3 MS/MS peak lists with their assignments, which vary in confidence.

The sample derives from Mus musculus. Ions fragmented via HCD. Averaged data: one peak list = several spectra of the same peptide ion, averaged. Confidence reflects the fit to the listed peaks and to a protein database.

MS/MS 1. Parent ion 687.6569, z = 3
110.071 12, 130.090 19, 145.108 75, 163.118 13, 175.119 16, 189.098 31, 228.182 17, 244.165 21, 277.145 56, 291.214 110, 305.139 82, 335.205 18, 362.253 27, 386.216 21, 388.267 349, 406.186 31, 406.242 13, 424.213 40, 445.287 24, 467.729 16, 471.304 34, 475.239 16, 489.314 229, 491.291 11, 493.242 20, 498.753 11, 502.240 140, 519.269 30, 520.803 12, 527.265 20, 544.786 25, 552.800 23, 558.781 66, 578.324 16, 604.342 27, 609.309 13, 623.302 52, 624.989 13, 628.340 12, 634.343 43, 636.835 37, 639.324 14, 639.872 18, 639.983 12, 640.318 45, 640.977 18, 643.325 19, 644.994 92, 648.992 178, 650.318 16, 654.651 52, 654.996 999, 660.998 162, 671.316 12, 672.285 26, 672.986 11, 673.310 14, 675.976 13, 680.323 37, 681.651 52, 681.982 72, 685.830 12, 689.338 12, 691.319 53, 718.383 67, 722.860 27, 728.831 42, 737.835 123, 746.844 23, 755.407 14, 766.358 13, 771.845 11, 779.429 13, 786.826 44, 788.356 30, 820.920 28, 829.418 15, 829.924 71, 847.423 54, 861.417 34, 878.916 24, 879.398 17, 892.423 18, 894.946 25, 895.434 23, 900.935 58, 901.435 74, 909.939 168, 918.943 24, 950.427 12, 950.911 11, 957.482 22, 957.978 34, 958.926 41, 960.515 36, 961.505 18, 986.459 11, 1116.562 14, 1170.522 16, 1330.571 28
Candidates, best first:
#1 [iTRAQ4plex]-C[Carbamidomethyl]TLGDRSS[Phospho]LENDTPK[iTRAQ4plex] (prob. 80%)
#2 [iTRAQ4plex]-C[Carbamidomethyl]TLGDRS[Phospho]SLENDTPK[iTRAQ4plex] (prob. 15%)
Localization is not certain.
What each peak is (top candidate): cleaved tag (145.108), a_1 (277.145), y_1 (291.214), b_1 (305.139), y_2 (388.267), b_2 (406.186), b_6(2+) (424.213), b_7(2+) (467.729), y_3-H2O (471.304), y_3 (489.314), b_8-H3PO4(2+) (502.240), b_3 (519.269), b_9-H3PO4(2+) (558.781), y_4 (604.342), b_10-H3PO4(2+) (623.302), y_10-H3PO4(2+) (636.835), precursor-H3PO4(3+) (654.996), b_10(2+) (672.285), b_5-H2O (673.310), b_11-H3PO4(2+) (680.323), precursor-H2O(3+) (681.651), precursor-NH3(3+) (681.982), y_10(2+) (685.830), b_5 (691.319), y_5 (718.383), y_12-H3PO4(2+) (722.860), b_12-H3PO4(2+) (737.835), y_12(2+) (771.845), b_12(2+) (786.826), b_13-H3PO4(2+) (788.356), y_14-H3PO4(2+) (829.924), b_6 (847.423), y_14(2+) (878.916), y_7 (960.515), y_7 13C (961.505), b_9-H3PO4 (1116.562)

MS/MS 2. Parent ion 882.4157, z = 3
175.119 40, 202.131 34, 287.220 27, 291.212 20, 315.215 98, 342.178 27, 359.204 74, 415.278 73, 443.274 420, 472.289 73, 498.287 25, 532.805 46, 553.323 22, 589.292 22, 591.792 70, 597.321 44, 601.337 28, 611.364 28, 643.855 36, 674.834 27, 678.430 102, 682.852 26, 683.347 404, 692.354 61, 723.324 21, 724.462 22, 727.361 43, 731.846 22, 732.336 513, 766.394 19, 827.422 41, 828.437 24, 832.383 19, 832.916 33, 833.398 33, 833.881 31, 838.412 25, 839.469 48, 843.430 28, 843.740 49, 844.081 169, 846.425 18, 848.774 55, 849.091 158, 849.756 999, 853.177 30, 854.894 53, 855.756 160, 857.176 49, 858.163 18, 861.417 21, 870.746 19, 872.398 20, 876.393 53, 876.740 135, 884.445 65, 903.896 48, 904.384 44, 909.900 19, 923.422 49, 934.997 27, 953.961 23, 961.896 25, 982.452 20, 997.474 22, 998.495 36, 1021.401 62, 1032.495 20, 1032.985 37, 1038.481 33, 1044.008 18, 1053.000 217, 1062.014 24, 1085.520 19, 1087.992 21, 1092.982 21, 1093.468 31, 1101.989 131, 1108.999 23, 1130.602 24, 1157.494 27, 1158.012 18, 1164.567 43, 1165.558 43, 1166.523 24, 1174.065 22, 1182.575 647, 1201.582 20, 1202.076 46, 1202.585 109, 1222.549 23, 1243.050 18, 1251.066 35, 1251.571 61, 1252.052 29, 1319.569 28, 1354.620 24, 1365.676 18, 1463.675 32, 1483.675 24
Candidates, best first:
#1 [iTRAQ4plex]-GLQPALDRS[Phospho]EGDPSNGPEELPSR (prob. 99%)
Mods: an iTRAQ 4-plex tag on the N-terminus and phosphorylation on S9
Bonds covered: 19 of 22
Residues the ladder does not order: P4-A5, P17-E18, P21-S22
What each peak is: y_1 (175.119), b_1 (202.131), a_2 (287.220), b_2 (315.215), y_3-NH3 (342.178), y_3 (359.204), a_3 (415.278), b_3 (443.274), y_4 (472.289), b_8(2+) (498.287), b_9-H3PO4(2+) (532.805), y_11(2+) (591.792), b_10-H3PO4(2+) (597.321), y_5 (601.337), b_5 (611.364), b_11(2+) (674.834), b_12-H3PO4(2+) (683.347), b_12-H2O(2+) (723.324), b_6 (724.462), b_12(2+) (732.336), y_7 (827.422), y_7 13C (828.437), b_7 (839.469), precursor-H3PO4(3+) (849.756), y_16-H3PO4(2+) (854.894), b_15-H2O(2+) (872.398), precursor-H2O(3+) (876.393), precursor-NH3(3+) (876.740), y_8 (884.445), y_16(2+) (903.896), y_16(2+) 13C (904.384), b_16(2+) (909.900), y_9 (998.495), b_19-H3PO4(2+) (1038.481), y_20-H3PO4(2+) (1053.000), y_10 (1085.520), y_20-H2O(2+) (1092.982), y_20-NH3(2+) (1093.468), y_20(2+) (1101.989), y_21-NH3(2+) (1157.494), y_21-NH3(2+) 13C (1158.012), y_11-H2O (1164.567), y_11-NH3 (1165.558), y_11 (1182.575), y_22(2+) (1222.549), y_13 (1354.620), b_12-H3PO4 (1365.676), b_12 (1463.675), y_14 (1483.675)

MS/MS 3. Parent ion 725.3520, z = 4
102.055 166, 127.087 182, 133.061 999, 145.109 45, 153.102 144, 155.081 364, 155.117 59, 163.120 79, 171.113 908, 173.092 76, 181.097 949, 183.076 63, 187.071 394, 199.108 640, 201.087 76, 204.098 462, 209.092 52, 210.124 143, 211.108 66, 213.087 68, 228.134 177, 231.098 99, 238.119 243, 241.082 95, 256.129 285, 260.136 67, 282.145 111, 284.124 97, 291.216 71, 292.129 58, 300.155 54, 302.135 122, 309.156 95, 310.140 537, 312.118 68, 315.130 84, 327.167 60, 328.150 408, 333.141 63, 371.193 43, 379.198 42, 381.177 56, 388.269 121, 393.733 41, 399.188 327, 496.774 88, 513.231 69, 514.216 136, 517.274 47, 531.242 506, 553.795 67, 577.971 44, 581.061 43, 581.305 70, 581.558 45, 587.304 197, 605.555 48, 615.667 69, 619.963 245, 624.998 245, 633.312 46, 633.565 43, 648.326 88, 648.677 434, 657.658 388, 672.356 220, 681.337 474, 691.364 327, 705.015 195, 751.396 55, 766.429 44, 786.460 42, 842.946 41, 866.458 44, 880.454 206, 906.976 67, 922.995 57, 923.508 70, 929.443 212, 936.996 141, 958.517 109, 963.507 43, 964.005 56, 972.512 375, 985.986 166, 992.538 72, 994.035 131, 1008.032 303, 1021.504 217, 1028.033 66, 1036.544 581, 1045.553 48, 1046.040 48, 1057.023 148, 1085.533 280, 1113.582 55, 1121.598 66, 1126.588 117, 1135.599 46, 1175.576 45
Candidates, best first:
#1 [iTRAQ4plex]-DSVALRHS[Phospho]NPRAEAELAAGPTPTEAN (prob. 85%)
#2 [iTRAQ4plex]-DS[Phospho]VALRHSNPRAEAELAAGPTPTEAN (prob. 10%)
Localization is not certain.
Mods: an iTRAQ 4-plex tag on the N-terminus and phosphorylation on S8
Bonds covered: 12 of 25
Residues the ladder does not order: S2-A4, L5-R6, H7-E15, P20-T21, P22-T23
What each peak is (top candidate): imm E (102.055), int. GP-CO (127.087), y_1 (133.061), cleaved tag (145.109), int. GP (155.081), int. VA (171.113), int. AE-CO (173.092), int. PT-H2O (181.097), int. AE-H2O (183.076), y_2-NH3 (187.071), int. PT (199.108), int. AE (201.087), y_2 (204.098), int. TE-H2O (213.087), int. TE (231.098), int. GPT-H2O (238.119), int. GPT (256.129), b_1 (260.136), int. TPT-H2O (282.145), int. TEA-H2O (284.124), int. TPT (300.155), int. TEA (302.135), int. PTE-H2O (310.140), y_3-H2O (315.130), int. AGPT (327.167), int. PTE (328.150), y_3 (333.141), b_6(2+) (393.733), int. PTEA (399.188), b_8-H3PO4(2+) (496.774), y_5-H2O (513.231), y_5-NH3 (514.216), b_4 (517.274), y_5 (531.242), b_9-H3PO4(2+) (553.795), b_15(3+) (619.963), b_16(3+) (657.658), b_17(3+) (681.337), b_18(3+) (705.015), b_6 (786.460), b_15(2+) (929.443), b_16-H3PO4(2+) (936.996), b_17-H3PO4(2+) (972.512), b_16(2+) (985.986), b_8-H3PO4 (992.538), b_18-H3PO4(2+) (1008.032), b_17(2+) (1021.504), b_19-H3PO4(2+) (1036.544), b_18(2+) (1057.023), b_19(2+) (1085.533), b_21-H3PO4(2+) (1135.599), b_21-H2O(2+) (1175.576)